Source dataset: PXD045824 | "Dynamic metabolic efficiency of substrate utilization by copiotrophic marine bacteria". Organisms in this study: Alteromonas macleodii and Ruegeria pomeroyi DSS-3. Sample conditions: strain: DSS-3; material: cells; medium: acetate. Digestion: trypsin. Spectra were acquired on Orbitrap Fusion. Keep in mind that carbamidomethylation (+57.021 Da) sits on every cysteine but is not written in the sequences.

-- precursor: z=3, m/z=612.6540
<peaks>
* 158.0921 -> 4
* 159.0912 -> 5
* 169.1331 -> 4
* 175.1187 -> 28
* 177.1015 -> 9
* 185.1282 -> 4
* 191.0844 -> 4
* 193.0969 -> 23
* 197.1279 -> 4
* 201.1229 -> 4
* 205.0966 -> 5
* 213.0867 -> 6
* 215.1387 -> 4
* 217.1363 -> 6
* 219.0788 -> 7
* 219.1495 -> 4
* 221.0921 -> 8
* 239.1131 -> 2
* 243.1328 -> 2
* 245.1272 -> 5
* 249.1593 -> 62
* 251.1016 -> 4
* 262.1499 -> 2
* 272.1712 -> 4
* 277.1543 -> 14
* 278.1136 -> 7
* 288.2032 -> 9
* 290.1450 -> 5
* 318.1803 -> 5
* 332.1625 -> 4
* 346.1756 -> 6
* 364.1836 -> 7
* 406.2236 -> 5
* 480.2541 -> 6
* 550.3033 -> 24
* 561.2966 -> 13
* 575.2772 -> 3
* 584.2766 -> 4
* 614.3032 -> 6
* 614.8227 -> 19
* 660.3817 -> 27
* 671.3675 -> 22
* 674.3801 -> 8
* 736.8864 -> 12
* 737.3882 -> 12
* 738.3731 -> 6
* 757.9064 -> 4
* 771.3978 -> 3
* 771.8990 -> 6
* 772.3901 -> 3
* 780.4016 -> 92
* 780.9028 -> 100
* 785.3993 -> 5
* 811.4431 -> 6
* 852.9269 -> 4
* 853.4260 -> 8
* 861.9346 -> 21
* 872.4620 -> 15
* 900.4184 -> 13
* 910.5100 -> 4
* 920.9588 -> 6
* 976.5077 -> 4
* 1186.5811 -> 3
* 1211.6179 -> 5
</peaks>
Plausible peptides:
* LYSMIEARPDWVLSR: 0.99
PTMs: none
Elemental formula: C83H130N22O23S
Calculated monoisotopic mass: 1834.9400 Da
Intensity explained: 73%
Bonds covered: 10 of 14
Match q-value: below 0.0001
From protein: Isoleucine--tRNA ligase (ileS, Q5LNR7)
Organism: Ruegeria pomeroyi
Precursor neutral mass: 1834.940 Da
Residues the ladder does not order: A7-R8, P9-D10, W11-L13
Interpreted peaks:
  158.09 y1-NH3
  159.09 imm(W)
  175.12 y1
  191.08 int(SM-CO)
  201.12 int(LS)
  213.09 int(PD)
  215.14 int(IE-CO)
  219.08 int(SM)
  243.13 int(IE)
  245.13 y2-NH3
  249.16 a2
  251.10 int(YS)
  262.15 y2
  277.15 b2
  332.16 int(SMI)
  346.18 b3-H2O
  364.18 b3
  550.30 y9²⁺
  614.82 y10²⁺
  660.38 y5
  671.37 y11²⁺
  736.89 y12²⁺
  737.39 y12²⁺+i
  771.40 y13-H2O²⁺
  771.90 y13-H2O²⁺+i
  780.40 y13²⁺
  780.90 y13²⁺+i
  852.93 y14-H2O²⁺
  853.43 y14-NH3²⁺
  861.93 y14²⁺
  872.46 y7
  1211.62 y10-NH3
Probably co-isolated: GYGFIAPDDGGKDVFVHISAVER [z=4] - b2 221.09, b3 278.11, y5 561.30, y6 674.38, y7 811.44, y8 910.51